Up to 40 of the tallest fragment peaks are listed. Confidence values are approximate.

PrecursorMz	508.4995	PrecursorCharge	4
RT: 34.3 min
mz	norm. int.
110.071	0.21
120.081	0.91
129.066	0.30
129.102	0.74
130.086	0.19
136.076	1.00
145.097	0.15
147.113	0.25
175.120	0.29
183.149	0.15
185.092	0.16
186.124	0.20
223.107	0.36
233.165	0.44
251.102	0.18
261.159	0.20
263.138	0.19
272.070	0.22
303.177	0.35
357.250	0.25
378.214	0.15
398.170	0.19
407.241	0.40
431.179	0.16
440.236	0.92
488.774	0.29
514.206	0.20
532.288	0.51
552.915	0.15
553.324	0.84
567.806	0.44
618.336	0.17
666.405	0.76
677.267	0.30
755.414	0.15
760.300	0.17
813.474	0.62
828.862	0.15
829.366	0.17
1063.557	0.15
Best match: EC[Carbamidomethyl]GKGYTTASYFLLHQR
Estimated probability: 0.99
Alternative assignments: nothing close
Molecular formula: C90H135N25O27S; Measured neutral mass: 2029.969 Da
Fragment assignments:
y1: 175.120
y2: 303.177
y3: 440.236
y4: 553.324
y5: 666.405
y6: 813.474
y6++: 407.241
y7++: 488.774
y8: 1063.557
y8++: 532.288
y9++: 567.806
y10++: 618.336
b2-H2O: 272.070
b5-H2O: 514.206
b6-H2O: 677.267
int GK: 186.124
int SY-CO: 223.107
int FL-CO: 233.165
int SY: 251.102
int FL: 261.159
int SYF: 398.170
imm H: 110.071
imm F: 120.081
imm Y: 136.076

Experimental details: Conditions of this sample: run type: standard. The experiment used HCD for fragmentation. Source: synthetic peptides.